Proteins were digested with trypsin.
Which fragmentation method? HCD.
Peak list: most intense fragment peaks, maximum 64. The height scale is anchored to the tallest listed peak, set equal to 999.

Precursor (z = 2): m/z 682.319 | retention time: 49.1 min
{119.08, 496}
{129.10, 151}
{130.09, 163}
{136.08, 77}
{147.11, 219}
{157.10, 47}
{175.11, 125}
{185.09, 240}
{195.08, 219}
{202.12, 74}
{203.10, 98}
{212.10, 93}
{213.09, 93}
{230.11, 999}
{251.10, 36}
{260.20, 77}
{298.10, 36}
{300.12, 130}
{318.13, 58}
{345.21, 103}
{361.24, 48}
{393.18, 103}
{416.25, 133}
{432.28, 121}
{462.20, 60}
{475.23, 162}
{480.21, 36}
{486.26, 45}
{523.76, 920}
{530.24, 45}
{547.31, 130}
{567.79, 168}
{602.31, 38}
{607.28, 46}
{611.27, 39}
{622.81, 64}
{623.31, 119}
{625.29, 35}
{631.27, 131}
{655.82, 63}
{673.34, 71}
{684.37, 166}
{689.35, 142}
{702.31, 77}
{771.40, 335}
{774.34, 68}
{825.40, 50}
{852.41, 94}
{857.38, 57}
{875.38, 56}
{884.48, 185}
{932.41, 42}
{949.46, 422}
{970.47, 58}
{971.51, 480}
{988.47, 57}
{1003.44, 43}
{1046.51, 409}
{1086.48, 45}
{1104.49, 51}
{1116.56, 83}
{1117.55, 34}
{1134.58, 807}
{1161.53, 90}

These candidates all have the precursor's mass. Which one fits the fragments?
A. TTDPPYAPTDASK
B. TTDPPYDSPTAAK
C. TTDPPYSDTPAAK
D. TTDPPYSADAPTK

D: TTDPPYSADAPTK. b and y ions that find a matching peak: 10 for A, 10 for B, 11 for C and 13 for D.

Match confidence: near certain
Assigned peaks: 523.76: y10^2; 949.46: y9; 1046.51: y10; 185.09: b2-H2O; 147.11: y1; 130.09: y1-NH3; 475.23: y9^2; 129.10: y1-H2O; 689.35: y7; 416.25: y4; 631.27: int. PPYSAD; 300.12: b3-H2O; 175.11: a2; 345.21: y3; 203.10: b2; 852.41: y8; 1161.53: y11; 136.08: immonium Y; 318.13: b3; 602.31: y6